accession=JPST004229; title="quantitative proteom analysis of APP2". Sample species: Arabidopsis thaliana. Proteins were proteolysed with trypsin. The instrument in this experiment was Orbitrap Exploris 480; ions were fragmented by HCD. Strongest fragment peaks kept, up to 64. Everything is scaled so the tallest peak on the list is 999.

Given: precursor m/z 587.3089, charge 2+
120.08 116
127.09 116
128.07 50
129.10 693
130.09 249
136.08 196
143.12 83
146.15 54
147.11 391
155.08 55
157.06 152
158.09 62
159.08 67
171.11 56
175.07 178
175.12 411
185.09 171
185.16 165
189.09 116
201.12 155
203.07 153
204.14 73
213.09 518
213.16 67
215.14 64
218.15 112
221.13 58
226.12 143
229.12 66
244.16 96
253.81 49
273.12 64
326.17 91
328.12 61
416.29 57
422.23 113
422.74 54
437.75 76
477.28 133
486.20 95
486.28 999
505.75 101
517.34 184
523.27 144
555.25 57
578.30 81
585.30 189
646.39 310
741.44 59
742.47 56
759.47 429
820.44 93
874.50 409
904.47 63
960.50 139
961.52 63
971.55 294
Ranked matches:
#1 SDPDLETLRK	near certain
PTMs: none; Molecular formula: C49H84N14O19; Calculated monoisotopic mass: 1172.6037 Da; Precursor mass error: -0.4 ppm; Explained intensity: 62%; Cleavages seen: 7 of 9; Measured neutral mass: 1172.603 Da; Stretches of unproven order: S1-D2, L8-R9
Labelled peaks: y1-H2O at 129.10, y1-NH3 at 130.09, y1 at 147.11, a2 at 175.07, internal-DP-CO at 185.09, internal-DL-CO at 201.12, b2 at 203.07, internal-DP at 213.09, internal-TL at 215.14, internal-DL at 229.12, internal-PDL at 326.17, internal-DPD at 328.12, y3 at 416.29, y7++ at 437.75, y8-H2O++ at 477.28, y8++ at 486.28, y4 at 517.34, precursor-H2O++ at 578.30, y5 at 646.39, y6 at 759.47, y7 at 874.50, y8 at 971.55